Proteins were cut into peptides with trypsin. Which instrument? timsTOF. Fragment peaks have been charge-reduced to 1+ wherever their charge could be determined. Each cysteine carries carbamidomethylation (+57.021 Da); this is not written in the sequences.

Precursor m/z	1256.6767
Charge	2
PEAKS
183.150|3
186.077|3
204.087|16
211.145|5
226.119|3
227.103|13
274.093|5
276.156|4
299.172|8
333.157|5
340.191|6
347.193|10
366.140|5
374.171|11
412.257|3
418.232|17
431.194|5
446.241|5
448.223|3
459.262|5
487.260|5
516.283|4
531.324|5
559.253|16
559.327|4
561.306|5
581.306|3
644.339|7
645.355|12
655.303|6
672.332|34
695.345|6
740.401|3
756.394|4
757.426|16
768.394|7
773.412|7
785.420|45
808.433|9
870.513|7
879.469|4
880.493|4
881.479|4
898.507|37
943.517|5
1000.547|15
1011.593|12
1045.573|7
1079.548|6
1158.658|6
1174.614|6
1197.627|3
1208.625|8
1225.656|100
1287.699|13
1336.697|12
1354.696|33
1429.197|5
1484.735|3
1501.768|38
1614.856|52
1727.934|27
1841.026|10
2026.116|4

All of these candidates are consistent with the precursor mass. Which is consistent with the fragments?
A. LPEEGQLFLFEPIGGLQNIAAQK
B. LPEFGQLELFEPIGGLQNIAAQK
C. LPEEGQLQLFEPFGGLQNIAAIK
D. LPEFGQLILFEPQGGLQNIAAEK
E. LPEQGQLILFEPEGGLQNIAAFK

Option D. b and y ions that find a matching peak: 3 for A, 9 for B, 2 for C, 24 for D and 2 for E.

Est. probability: 99%
Interpreted peaks:
183.150: a2
211.145: b2
226.119: PQ internal
227.103: PE internal
276.156: y2
299.172: GQL internal
333.157: FGQ internal
340.191: b3
347.193: y3
374.171: PEF internal
412.257: GQLI internal
418.232: y4
431.194: PEFG internal
446.241: FGQL internal
459.262: a4
487.260: b4
531.324: y5
559.253: PEFGQ internal
581.306: PQGGLQ internal
644.339: a6
645.355: y6
655.303: b6-NH3
672.332: b6
756.394: y7-NH3
757.426: a7
768.394: b7-NH3
773.412: y7
785.420: b7
870.513: a8
880.493: b8-H2O
881.479: b8-NH3
898.507: b8
943.517: y9
1000.547: y10
1011.593: b9
1158.658: b10
1208.625: y12-NH3
1225.656: y12
1287.699: b11
1336.697: y13-H2O
1354.696: y13
1484.735: y14-NH3
1501.768: y14
1614.856: y15
1727.934: y16
1841.026: y17
2026.116: y19